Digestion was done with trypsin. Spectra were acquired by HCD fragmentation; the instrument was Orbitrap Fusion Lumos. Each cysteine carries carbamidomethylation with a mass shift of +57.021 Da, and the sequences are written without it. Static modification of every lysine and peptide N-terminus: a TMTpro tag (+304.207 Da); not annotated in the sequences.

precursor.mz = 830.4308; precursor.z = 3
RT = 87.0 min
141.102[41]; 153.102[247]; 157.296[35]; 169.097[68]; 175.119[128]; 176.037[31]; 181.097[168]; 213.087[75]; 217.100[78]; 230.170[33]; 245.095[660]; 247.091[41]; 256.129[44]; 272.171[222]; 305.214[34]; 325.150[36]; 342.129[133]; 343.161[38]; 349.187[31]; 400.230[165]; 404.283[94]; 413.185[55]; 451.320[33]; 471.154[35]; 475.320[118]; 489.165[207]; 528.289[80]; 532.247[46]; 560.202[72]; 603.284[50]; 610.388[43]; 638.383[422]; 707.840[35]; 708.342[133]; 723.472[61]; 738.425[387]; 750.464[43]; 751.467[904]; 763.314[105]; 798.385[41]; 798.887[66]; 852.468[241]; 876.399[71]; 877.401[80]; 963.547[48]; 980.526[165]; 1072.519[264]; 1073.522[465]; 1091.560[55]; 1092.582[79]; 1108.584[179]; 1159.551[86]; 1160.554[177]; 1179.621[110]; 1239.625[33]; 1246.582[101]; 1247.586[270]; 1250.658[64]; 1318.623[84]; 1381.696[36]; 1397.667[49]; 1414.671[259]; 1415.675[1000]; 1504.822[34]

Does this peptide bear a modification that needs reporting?
Yes. To report: oxidation on M8.

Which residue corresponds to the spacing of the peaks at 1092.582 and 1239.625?
The observed gap, 147.043, agrees with the residue mass of methionine (M) with oxidation, 147.035.

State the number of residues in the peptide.
19 residues long.

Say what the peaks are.
| m/z | ion |
|---|---|
| 751.467 | b4 |
| 638.383 | b3 |
| 738.425 | y6 |
| 852.468 | y7 |
| 272.171 | y2 |
| 489.165 | int PDEM(ox) |
| 1108.584 | y9 |
| 980.526 | y8 |
| 400.230 | y3 |
| 342.129 | int PDE |
| 175.119 | y1 |
| 475.320 | b2 |
| 1179.621 | y10 |
| 404.283 | b1 |
| 528.289 | y4 |
| 1092.582 | b7 |
| 560.202 | int PDEM(ox)A |
| 1250.658 | y11 |
| 723.472 | a4 |
| 1091.560 | y9-NH3 |
| 963.547 | b6 |
| 610.388 | a3 |
| 1381.696 | b10 |
| 305.214 | intact tag |
| 1239.625 | b8 |

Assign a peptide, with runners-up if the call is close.
VAYIPDEM(ox)AAQQNPLQQPR
Probability: 99%

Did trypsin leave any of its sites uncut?
The peptide contains none.

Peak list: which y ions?
y1, y2, y3, y4, y6, y7, y8, y9, y10 and y11.